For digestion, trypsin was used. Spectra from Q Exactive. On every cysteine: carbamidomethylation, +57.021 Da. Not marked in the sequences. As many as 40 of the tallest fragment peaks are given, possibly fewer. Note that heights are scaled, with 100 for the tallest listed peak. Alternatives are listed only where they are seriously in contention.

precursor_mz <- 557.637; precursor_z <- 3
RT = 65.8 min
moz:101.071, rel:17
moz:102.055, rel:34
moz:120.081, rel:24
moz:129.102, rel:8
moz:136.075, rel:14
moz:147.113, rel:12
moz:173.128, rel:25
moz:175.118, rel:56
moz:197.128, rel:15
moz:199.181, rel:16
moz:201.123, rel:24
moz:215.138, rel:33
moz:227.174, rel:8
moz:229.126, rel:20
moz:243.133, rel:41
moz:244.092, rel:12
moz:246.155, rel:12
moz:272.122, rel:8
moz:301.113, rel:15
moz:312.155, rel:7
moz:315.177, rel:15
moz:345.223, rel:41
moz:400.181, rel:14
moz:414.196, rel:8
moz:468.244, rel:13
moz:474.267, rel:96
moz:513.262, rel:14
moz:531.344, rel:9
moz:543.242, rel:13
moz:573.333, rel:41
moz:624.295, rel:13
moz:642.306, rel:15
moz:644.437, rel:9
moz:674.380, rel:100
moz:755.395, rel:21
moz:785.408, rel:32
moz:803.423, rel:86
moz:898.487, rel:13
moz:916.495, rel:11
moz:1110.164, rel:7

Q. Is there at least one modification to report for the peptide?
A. Negative.

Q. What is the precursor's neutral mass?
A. Applying (m/z − 1.00728) × 3 yields 1669.889 Da.

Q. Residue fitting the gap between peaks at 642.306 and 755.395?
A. A residue mass of 113.084, that of leucine or isoleucine (L/I), matches the observed gap of 113.089.

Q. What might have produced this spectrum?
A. VGDQLEIIETVEVAR (prob. 0.99)

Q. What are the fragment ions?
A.
  175.12 y1
  246.16 y2
  345.22 y3
  474.27 y4
  573.33 y5
  674.38 y6
  803.42 y7
  272.12 b3
  400.18 b4
  513.26 b5
  642.31 b6
  755.40 b7
  229.13 y2-NH3
  785.41 y7-H2O
  624.30 b6-H2O
  129.10 a2
  173.13 int TV-CO
  199.18 int II-CO
  201.12 int TV
  215.14 int LE-CO
  227.17 int II
  243.13 int LE
  244.09 int DQ
  301.11 int GDQ
  414.20 int GDQL
  101.07 Imm-Q
  102.06 Imm-E

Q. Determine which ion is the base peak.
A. That peak, m/z 674.380, is y6: the last 6 residues (TVEVAR), charge 1+.

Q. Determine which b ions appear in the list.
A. b3, b4, b5, b6 and b7.